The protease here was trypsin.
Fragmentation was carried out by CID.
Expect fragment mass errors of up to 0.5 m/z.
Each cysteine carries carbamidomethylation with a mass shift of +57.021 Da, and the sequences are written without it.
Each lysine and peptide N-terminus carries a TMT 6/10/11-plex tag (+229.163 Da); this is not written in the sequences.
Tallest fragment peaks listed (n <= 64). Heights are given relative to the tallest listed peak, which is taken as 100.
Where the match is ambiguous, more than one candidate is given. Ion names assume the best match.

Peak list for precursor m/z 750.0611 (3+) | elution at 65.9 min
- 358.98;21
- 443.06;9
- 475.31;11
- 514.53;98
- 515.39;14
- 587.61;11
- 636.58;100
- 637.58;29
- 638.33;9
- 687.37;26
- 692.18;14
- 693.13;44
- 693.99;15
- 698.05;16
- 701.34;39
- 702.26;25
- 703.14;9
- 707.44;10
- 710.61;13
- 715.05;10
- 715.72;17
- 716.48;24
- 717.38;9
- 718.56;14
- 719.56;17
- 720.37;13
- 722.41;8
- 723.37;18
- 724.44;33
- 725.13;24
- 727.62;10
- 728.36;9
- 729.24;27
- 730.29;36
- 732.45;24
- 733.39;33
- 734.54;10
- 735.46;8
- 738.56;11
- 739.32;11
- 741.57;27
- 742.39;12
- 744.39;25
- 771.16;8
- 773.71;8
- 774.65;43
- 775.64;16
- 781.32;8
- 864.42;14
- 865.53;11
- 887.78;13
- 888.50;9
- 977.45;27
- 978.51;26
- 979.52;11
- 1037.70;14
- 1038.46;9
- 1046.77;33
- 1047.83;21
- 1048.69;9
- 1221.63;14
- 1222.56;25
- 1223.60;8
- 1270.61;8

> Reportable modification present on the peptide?
No, nothing to report.

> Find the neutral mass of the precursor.
(m/z − 1.00728) × 3 = 2247.161 Da.

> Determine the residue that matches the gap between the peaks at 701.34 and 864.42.
The gap is 163.08, which matches tyrosine (Y), residue mass 163.06.

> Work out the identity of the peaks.
y3 at 475.31, y5 at 701.34, y6 at 864.42, y7 at 977.45, y9 at 1221.63, y11++ at 718.56, b1 at 587.61, b2 at 716.48, b5++ at 514.53, b7++ at 636.58, b8++ at 693.13, b9++ at 774.65, b11++ at 887.78, b13++ at 1037.70, prec-H2O+++ at 744.39, b2 M+1 at 717.38

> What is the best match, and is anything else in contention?
KEPVDEDLYPEHYR
Match confidence: high
Lower-ranked matches: none